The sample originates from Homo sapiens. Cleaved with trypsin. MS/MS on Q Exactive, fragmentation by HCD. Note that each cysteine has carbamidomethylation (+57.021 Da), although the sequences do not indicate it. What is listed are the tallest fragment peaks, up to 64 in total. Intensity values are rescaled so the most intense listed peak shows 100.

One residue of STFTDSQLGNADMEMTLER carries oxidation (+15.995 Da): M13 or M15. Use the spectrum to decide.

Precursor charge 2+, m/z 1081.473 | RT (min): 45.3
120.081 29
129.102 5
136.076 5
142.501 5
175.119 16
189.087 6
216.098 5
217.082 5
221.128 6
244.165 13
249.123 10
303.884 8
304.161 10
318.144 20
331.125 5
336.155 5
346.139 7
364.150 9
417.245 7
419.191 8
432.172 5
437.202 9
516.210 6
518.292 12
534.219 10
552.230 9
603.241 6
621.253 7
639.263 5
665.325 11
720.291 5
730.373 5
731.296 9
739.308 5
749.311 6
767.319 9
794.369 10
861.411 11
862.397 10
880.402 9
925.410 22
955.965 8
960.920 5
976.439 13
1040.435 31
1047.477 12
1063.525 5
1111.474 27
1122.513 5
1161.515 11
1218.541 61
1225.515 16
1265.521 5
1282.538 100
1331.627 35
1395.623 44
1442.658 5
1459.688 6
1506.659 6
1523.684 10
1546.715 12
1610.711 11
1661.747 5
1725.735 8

The modification is located at M15, i.e. STFTDSQLGNADMEM[Oxidation]TLER. Ion(s) y5+ at 665.325 and y6+ at 794.369: match for M15, no match for M13.

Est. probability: 0.95
Matched peaks: 120.081 (immonium F); 175.119 (y1+); 189.087 (b2+); 216.098 (int SQ); 217.082 (int TD); 221.128 (int TF-CO); 249.123 (int TF); 304.161 (y2+); 318.144 (b3-H2O+); 331.125 (int DSQ); 336.155 (b3+); 346.139 (int FTD-H2O); 364.150 (int FTD); 417.245 (y3+); 419.191 (b4-H2O+); 432.172 (int TDSQ); 437.202 (b4+); 518.292 (y4+); 534.219 (b5-H2O+); 552.230 (b5+); 621.253 (b6-H2O+); 639.263 (b6+); 665.325 (y5+); 730.373 (y6-CH4SO+); 749.311 (b7-H2O+); 767.319 (b7+); 794.369 (y6+); 861.411 (y7-CH4SO+); 862.397 (b8-H2O+); 880.402 (b8+); 925.410 (y7+); 976.439 (y8-CH4SO+); 1040.435 (y8+); 1047.477 (y9-CH4SO+); 1111.474 (y9+); 1122.513 (b11+); 1161.515 (y10-CH4SO+); 1218.541 (y11-CH4SO+); 1225.515 (y10+); 1265.521 (y11-NH3+); 1282.538 (y11+); 1331.627 (y12-CH4SO+); 1395.623 (y12+); 1459.688 (y13-CH4SO+); 1506.659 (y13-NH3+); 1523.684 (y13+); 1546.715 (y14-CH4SO+); 1610.711 (y14+); 1661.747 (y15-CH4SO+); 1725.735 (y15+)